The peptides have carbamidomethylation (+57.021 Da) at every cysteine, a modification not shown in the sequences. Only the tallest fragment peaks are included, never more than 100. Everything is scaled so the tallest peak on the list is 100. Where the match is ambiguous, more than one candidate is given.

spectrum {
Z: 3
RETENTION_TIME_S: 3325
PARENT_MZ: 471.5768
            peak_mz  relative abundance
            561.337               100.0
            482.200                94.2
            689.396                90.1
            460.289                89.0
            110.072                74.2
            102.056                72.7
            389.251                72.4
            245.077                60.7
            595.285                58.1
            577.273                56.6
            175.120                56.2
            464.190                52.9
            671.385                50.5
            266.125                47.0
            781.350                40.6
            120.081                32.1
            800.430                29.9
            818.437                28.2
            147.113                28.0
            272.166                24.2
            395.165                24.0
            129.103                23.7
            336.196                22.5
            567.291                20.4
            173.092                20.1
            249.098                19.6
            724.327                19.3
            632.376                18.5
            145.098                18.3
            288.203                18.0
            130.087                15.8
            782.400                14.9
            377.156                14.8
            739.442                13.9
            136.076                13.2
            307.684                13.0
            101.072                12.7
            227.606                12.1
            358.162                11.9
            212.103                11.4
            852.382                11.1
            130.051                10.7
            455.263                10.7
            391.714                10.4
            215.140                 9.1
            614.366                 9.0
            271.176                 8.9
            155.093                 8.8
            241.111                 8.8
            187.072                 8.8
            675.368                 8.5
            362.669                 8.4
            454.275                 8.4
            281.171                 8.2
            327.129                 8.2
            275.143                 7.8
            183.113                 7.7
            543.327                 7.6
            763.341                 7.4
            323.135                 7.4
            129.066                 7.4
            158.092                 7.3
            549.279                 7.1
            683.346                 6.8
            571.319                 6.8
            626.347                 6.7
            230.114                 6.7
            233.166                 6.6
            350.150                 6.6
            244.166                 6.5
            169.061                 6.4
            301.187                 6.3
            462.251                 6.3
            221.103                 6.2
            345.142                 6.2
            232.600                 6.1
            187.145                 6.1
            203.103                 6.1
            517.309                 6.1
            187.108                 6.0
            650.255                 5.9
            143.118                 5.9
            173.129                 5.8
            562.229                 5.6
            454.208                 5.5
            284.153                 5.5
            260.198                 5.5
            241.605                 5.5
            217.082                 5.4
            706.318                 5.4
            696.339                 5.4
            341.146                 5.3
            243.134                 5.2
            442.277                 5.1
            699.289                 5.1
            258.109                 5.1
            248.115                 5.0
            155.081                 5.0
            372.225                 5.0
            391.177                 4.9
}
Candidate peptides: {"HQESIEGATATLR": "99%"}
PTMs: none
Molecular formula: C58H97N19O22
Calculated monoisotopic mass: 1411.7056 Da
Error: +2.1 ppm
Protein: Obscurin (OBSCN, Q5VST9)
Protein positions: 3370-3382
Identified fragments:
561.337	y5+
482.200	b4+
689.396	y7+
460.289	y4+
110.072	imm(H)
102.056	imm(E)
389.251	y3+
595.285	b5+
577.273	b5-H2O+
175.120	y1+
464.190	b4-H2O+
671.385	y7-H2O+
266.125	b2+
781.350	b7+
800.430	y8-H2O+
818.437	y8+
272.166	y5-H2O++
395.165	b3+
336.196	y7-H2O++
567.291	a5+
173.092	AT internal
249.098	b2-NH3+
724.327	b6+
632.376	y6+
145.098	AT-CO internal
288.203	y2+
377.156	b3-H2O+
307.684	y6-H2O++
101.072	imm(Q)
212.103	GAT-H2O internal
852.382	b8+
215.140	TL internal
614.366	y6-H2O+
271.176	y2-NH3+
187.072	EG internal
362.669	b6++
281.171	y5++
327.129	QES-H2O internal
543.327	y5-H2O+
763.341	b7-H2O+
129.066	GA internal
158.092	y1-NH3+
230.114	GAT internal
169.061	EG-H2O internal
345.142	QES internal
232.600	b4-H2O++
187.145	TL-CO internal
454.208	a4+
241.605	b4++
217.082	ES internal
706.318	b6-H2O+
243.134	IE internal
442.277	y4-H2O+
258.109	QE internal
248.115	b2-H2O+
155.081	AT-H2O internal
372.225	y3-NH3+
391.177	b7++

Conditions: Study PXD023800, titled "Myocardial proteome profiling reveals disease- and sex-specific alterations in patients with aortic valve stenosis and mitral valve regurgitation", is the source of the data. Sample origin: Homo sapiens. Sample details: run type: pooled QC; method: Q Exactive HF-X, label-free data-dependent acquisition, unfractionated. Proteolysis was carried out with trypsin. Precursor fragmentation: HCD.